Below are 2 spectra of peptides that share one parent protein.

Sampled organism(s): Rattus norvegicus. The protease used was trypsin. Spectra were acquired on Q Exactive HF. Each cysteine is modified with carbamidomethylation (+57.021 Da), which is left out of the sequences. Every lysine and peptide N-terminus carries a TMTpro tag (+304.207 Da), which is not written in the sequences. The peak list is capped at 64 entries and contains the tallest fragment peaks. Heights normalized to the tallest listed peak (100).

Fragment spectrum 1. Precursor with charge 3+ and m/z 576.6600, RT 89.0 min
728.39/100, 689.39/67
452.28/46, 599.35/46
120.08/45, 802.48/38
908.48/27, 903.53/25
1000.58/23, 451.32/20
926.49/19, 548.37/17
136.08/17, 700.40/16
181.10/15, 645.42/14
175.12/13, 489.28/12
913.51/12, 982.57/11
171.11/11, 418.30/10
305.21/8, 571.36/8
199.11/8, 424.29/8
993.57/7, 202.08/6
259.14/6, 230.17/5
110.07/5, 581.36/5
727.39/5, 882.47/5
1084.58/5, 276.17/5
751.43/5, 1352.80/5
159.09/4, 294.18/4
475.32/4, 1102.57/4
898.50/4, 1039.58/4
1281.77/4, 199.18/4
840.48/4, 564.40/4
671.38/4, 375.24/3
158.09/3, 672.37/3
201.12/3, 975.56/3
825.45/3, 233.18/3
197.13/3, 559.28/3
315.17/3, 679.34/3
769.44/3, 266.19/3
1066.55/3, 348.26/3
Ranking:
  FFEPTLLSNVTR (prob. 99%)
Matched peaks:
728.39/100 (b3), 689.39/67 (y6)
452.28/46 (b1), 599.35/46 (b2)
120.08/45 (F immonium), 802.48/38 (y7)
908.48/27 (b5-H2O), 903.53/25 (y8)
1000.58/23 (y9), 451.32/20 (n/a)
926.49/19 (b5), 548.37/17 (n/a)
136.08/17 (n/a), 700.40/16 (a3)
181.10/15 (internal-PT-H2O), 645.42/14 (n/a)
175.12/13 (y1), 489.28/12 (y4)
913.51/12 (n/a), 982.57/11 (y9-H2O)
171.11/11 (internal-PT-CO), 418.30/10 (n/a)
305.21/8 (cleaved tag), 571.36/8 (a2)
199.11/8 (internal-PT), 424.29/8 (a1)
993.57/7 (n/a), 202.08/6 (internal-SN)
259.14/6 (y2-NH3), 230.17/5 (n/a)
110.07/5 (n/a), 581.36/5 (n/a)
727.39/5 (n/a), 882.47/5 (n/a)
1084.58/5 (n/a), 276.17/5 (y2)
751.43/5 (n/a), 1352.80/5 (n/a)
159.09/4 (n/a), 294.18/4 (n/a)
475.32/4 (n/a), 1102.57/4 (n/a)
898.50/4 (a5), 1039.58/4 (b6)
1281.77/4 (n/a), 199.18/4 (n/a)
840.48/4 (n/a), 564.40/4 (n/a)
671.38/4 (y6-H2O), 375.24/3 (y3)
158.09/3 (y1-NH3), 672.37/3 (y6-NH3)
201.12/3 (internal-LS), 975.56/3 (n/a)
825.45/3 (b4), 233.18/3 (n/a)
197.13/3 (n/a), 559.28/3 (y5-NH3)
315.17/3 (internal-LSN), 679.34/3 (n/a)
769.44/3 (n/a), 266.19/3 (n/a)
1066.55/3 (n/a), 348.26/3 (n/a)

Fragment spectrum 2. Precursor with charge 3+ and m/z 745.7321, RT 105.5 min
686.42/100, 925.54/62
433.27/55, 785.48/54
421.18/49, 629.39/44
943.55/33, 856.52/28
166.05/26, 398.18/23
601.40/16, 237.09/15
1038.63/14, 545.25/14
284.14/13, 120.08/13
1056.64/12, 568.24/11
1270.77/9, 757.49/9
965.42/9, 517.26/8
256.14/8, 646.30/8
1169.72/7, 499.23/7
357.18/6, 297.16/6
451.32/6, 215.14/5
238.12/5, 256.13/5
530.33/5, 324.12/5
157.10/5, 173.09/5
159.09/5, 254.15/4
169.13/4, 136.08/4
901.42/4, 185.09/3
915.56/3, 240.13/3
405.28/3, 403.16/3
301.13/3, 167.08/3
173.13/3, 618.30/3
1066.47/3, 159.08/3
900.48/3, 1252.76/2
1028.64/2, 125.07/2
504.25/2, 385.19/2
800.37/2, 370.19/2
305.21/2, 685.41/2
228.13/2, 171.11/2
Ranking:
  QPVGVASIITPWNFPSAM(ox) (prob. 99%)
Matched peaks:
686.42/100 (b4), 925.54/62 (b7-H2O)
433.27/55 (b1), 785.48/54 (b5)
421.18/49 (y4), 629.39/44 (b3)
943.55/33 (b7), 856.52/28 (b6)
166.05/26 (y1), 398.18/23 (internal-PWN)
601.40/16 (a3), 237.09/15 (y2)
1038.63/14 (b8-H2O), 545.25/14 (internal-PWNF)
284.14/13 (internal-PW), 120.08/13 (F immonium)
1056.64/12 (b8), 568.24/11 (y5)
1270.77/9 (b10), 757.49/9 (a5)
965.42/9 (y8), 517.26/8 (n/a)
256.14/8 (internal-PW-CO), 646.30/8 (n/a)
1169.72/7 (b9), 499.23/7 (internal-TPWN)
357.18/6 (y4-CH4SO), 297.16/6 (n/a)
451.32/6 (n/a), 215.14/5 (internal-IT)
238.12/5 (internal-PSA-H2O), 256.13/5 (internal-PSA)
530.33/5 (b2), 324.12/5 (y3)
157.10/5 (internal-VG), 173.09/5 (y2-CH4SO)
159.09/5 (W immonium), 254.15/4 (internal-PVG)
169.13/4 (n/a), 136.08/4 (n/a)
901.42/4 (y8-CH4SO), 185.09/3 (internal-PS)
915.56/3 (a7), 240.13/3 (n/a)
405.28/3 (a1), 403.16/3 (y4-H2O)
301.13/3 (internal-WN), 167.08/3 (internal-PS-H2O)
173.13/3 (n/a), 618.30/3 (n/a)
1066.47/3 (y9), 159.08/3 (internal-AS)
900.48/3 (n/a), 1252.76/2 (b10-H2O)
1028.64/2 (a8), 125.07/2 (n/a)
504.25/2 (y5-CH4SO), 385.19/2 (internal-TPW)
800.37/2 (n/a), 370.19/2 (n/a)
305.21/2 (cleaved tag), 685.41/2 (n/a)
228.13/2 (internal-GVA), 171.11/2 (internal-VA)

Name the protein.
Succinate-semialdehyde dehydrogenase, mitochondrial (Aldh5a1, P51650).

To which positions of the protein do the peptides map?
QPVGVASIITPWNFPSAM (181-198), FFEPTLLSNVTR (407-418).

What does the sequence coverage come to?
Residues covered: 30; residues in the protein: 523; coverage: 6%.